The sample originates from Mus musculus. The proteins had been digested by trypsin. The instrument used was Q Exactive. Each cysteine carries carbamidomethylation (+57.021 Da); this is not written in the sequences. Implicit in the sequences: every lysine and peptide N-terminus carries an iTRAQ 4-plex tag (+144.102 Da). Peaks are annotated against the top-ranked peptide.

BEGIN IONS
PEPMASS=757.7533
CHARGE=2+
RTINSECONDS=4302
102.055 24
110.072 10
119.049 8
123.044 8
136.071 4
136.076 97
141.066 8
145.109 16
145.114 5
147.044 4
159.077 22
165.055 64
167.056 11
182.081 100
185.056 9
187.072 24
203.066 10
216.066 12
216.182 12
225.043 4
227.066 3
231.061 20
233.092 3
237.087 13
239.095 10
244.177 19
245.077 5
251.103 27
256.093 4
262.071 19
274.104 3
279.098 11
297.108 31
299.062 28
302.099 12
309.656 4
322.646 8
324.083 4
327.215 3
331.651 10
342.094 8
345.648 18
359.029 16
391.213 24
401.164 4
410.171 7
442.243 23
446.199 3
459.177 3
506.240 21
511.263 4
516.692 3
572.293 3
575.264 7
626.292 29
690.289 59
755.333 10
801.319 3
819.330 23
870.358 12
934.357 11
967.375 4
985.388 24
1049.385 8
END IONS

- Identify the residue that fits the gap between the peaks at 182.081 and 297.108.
  For a gap of 115.027, the match is aspartate (D), with residue mass 115.027.

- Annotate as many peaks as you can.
  182.081,y1+
297.108,y2+
244.177,b1+
391.213,b2+
506.240,b3+
279.098,y2-H2O+
327.215,b2-CH4SO+
442.243,b3-CH4SO+
575.264,b4-H3PO4+
690.289,b5-H3PO4+
819.330,b6-H3PO4+
934.357,b7-H3PO4+
1049.385,b8-H3PO4+
216.182,a1+
159.077,internal DA-CO
187.072,internal DA
203.066,internal DD-CO
227.066,internal DE-H2O
231.061,internal DD
245.077,internal DE
302.099,internal DDA
102.055,Imm-E
136.076,Imm-Y
145.109,intact tag

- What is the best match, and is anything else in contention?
  VM[Oxidation]DS[Phospho]DEDDADY
Reliability: secure

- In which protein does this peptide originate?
  Programmed cell death protein 5 (Pdcd5, P56812), residues 116 to 126.

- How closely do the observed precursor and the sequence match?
  The calculated m/z comes out at 757.7536, for an error of -0.3 ppm.